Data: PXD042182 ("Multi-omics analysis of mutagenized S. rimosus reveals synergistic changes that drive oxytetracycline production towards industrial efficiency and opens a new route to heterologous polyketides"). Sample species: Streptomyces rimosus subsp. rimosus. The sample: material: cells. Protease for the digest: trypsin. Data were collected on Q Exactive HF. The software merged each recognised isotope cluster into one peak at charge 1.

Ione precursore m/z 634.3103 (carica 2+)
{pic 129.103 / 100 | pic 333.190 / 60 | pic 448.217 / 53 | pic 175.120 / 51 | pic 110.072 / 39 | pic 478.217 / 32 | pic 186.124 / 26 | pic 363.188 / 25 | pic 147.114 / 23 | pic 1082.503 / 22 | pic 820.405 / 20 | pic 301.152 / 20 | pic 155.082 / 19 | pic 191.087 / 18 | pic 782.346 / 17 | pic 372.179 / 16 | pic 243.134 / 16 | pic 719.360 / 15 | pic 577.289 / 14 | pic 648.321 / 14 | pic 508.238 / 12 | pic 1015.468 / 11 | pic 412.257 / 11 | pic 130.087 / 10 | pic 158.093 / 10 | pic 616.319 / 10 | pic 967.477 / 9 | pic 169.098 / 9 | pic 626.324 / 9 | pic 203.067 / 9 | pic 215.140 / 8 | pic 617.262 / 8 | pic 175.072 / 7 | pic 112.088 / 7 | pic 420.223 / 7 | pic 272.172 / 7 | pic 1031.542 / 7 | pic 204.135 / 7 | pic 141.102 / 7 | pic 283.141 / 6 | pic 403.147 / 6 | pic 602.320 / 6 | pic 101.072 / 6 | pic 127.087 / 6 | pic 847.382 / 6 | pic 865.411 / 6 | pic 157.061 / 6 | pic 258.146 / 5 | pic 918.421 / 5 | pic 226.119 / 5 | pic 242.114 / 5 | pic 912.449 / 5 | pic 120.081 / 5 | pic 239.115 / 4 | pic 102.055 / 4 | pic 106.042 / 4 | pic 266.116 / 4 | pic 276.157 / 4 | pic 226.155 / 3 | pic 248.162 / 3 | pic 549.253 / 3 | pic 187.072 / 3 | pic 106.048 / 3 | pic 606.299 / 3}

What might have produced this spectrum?
- GKDFTAAVN[Deamidated]SEK - confident

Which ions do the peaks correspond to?
102.055 -> imm(E), 120.081 -> imm(F), 129.103 -> y1-H2O, 130.087 -> y1-NH3, 147.114 -> y1, 169.098 -> b2-NH3, 186.124 -> b2, 258.146 -> y2-H2O, 276.157 -> y2, 283.141 -> b3-H2O, 301.152 -> b3, 363.188 -> y3, 420.223 -> a4, 448.217 -> b4, 478.217 -> y4, 577.289 -> y5, 648.321 -> y6, 719.360 -> y7, 820.405 -> y8, 967.477 -> y9, 1082.503 -> y10

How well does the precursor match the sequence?
Against the calculated m/z of 634.3119, the error is -2.5 ppm.

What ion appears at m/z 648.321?
What appears at m/z 648.321 is y6, namely the last 6 residues (AVNSEK), charge 1+.

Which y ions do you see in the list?
y1, y2, y3, y4, y5, y6, y7, y8, y9 and y10.

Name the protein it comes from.
ABC transporter-binding protein (SRIMR7_25510, A0ABY3Z5F7), residues 225 to 236.